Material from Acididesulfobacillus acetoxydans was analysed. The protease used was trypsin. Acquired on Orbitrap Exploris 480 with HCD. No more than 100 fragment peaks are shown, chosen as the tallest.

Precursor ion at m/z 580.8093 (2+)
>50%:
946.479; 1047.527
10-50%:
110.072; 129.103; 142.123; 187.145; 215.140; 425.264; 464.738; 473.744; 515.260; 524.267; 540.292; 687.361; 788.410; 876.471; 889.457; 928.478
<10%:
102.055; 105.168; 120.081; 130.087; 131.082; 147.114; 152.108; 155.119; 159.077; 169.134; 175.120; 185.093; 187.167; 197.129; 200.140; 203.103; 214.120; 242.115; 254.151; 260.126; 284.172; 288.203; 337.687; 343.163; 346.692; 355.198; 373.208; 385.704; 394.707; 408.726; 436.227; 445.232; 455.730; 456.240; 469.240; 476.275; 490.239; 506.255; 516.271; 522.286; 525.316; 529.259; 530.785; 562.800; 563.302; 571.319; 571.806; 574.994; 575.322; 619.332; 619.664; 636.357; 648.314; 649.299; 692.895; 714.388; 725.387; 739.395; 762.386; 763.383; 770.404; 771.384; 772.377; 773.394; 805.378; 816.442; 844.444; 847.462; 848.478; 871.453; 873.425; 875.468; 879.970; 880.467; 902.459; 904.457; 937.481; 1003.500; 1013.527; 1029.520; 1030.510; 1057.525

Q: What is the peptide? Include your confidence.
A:
  ITGTTFDHLR - firm

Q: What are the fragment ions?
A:
110.072	imm H
120.081	imm F
131.082	TG-CO internal
159.077	TG internal
175.120	y1
185.093	TT-H2O internal
187.145	a2
197.129	b2-H2O
203.103	TT internal
215.140	b2
242.115	TGT-H2O internal
254.151	b3-H2O
260.126	TGT internal
288.203	y2
355.198	b4-H2O
373.208	b4
385.704	y6-H2O++
394.707	y6++
425.264	y3
436.227	y7-H2O++
445.232	y7++
464.738	y8-H2O++
473.744	y8++
515.260	y9-H2O++
522.286	y4-H2O
524.267	y9++
540.292	y4
571.806	p-H2O++
687.361	y5
770.404	y6-H2O
771.384	y6-NH3
788.410	y6
871.453	y7-H2O
889.457	y7
946.479	y8
1029.520	y9-H2O
1047.527	y9

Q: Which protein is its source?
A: Parallel beta-helix repeat (Two copies) (DEACI_0713, A0A8S0WLL6), residues 208 to 217.

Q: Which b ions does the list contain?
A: b2 and b4.